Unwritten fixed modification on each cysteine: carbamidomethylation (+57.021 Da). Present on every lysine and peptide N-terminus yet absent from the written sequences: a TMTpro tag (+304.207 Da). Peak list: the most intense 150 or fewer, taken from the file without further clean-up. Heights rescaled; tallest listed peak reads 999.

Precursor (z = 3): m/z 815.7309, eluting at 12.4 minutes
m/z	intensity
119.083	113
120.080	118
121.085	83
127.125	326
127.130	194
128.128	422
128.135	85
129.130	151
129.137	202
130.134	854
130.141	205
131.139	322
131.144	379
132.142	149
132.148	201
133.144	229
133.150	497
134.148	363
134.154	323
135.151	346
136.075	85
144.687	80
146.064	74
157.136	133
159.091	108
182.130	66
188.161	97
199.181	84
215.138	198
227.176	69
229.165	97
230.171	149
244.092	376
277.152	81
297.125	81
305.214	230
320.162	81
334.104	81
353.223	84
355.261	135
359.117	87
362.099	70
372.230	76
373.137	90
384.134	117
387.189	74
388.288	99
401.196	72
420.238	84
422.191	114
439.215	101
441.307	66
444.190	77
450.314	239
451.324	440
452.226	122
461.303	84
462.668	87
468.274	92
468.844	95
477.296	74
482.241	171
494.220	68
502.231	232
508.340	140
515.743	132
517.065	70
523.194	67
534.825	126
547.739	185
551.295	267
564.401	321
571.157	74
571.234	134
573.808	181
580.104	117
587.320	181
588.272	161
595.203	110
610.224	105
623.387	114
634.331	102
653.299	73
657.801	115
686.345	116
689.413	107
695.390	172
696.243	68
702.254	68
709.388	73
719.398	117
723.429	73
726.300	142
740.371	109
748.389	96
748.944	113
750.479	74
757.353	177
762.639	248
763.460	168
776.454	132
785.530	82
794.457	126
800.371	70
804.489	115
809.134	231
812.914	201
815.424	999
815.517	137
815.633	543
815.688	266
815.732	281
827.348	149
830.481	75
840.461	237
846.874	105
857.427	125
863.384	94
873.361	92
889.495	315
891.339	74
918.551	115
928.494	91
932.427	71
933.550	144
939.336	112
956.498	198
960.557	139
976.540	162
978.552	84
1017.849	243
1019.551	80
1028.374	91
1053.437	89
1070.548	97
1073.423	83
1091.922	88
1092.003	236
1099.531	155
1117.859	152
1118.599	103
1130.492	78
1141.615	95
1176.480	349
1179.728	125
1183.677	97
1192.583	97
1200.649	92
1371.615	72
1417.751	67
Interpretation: YM(ox)ADMDELFSQVDEK (prob. 75%); YMADM(ox)DELFSQVDEK (prob. 10%)
Protein's organism: Homo sapiens
Fragment assignments (first sequence): [(451.324, "y1"), (695.390, "y3"), (794.457, "y4"), (468.274, "b1"), (686.345, "b3"), (932.427, "b5"), (1176.480, "b7"), (776.454, "y4-H2O"), (748.389, "y10-H2O(2+)"), (587.320, "a2"), (815.732, "precursor(3+)"), (120.080, "immonium F"), (136.075, "immonium Y"), (305.214, "cleaved tag"), (127.125, "reporter"), (127.130, "reporter"), (128.128, "reporter"), (128.135, "reporter"), (129.130, "reporter"), (129.137, "reporter"), (130.134, "reporter"), (130.141, "reporter"), (131.139, "reporter"), (131.144, "reporter"), (132.142, "reporter"), (132.148, "reporter"), (133.144, "reporter"), (133.150, "reporter"), (134.148, "reporter"), (134.154, "reporter"), (135.151, "reporter")]

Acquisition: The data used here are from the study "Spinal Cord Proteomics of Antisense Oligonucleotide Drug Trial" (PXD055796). The specimen is from Homo sapiens. Conditions of this sample: run type: fraction series; material: spinal cord tissue; extract: high-pH reversed-phase peptide fraction; fraction: 60. The protein sample was treated with trypsin for digestion. MS/MS on Orbitrap Astral, fragmentation by HCD.